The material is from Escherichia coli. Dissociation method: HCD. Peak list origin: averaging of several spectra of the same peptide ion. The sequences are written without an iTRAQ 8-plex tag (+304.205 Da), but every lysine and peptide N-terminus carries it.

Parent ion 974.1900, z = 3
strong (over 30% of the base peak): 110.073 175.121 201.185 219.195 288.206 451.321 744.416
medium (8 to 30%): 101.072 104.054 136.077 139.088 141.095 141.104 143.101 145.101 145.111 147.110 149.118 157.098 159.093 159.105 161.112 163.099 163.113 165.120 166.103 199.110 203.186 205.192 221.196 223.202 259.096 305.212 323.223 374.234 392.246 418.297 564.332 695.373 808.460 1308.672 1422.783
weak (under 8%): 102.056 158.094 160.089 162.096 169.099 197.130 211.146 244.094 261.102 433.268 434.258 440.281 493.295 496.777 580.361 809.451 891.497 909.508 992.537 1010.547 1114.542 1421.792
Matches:
  STAMLTTFNEVNMKPIMDLR | very strong, 99%
Elemental formula: C113[13C]14H214N32[15N]2O37S3 | Matched intensity: 33% | Protein: Dihydrolipoyllysine-residue succinyltransferase component of 2-oxoglutarate dehydrogenase complex (sucB, P0AFG6) | Residues: 198-217 | Order taken from the database: F8-V11, N12-K14, P15-D18
Interpreted peaks:
- 288.206: y(2)
- 175.121: y(1)
- 744.416: y(6)
- 305.212: whole tag
- 695.373: b(4)
- 564.332: b(3)
- 808.460: b(5)
- 392.246: b(1)
- 1308.672: b(18)-NH3^2
- 104.054: Imm-M
- 1422.783: y(9) M+1
- 909.508: b(6)
- 102.056: Imm-E
- 1010.547: b(7)
- 493.295: b(2)
- 1421.792: y(9)
- 992.537: b(7)-H2O
- 809.451: b(5) M+1
- 158.094: y(1)-NH3
- 891.497: b(6)-H2O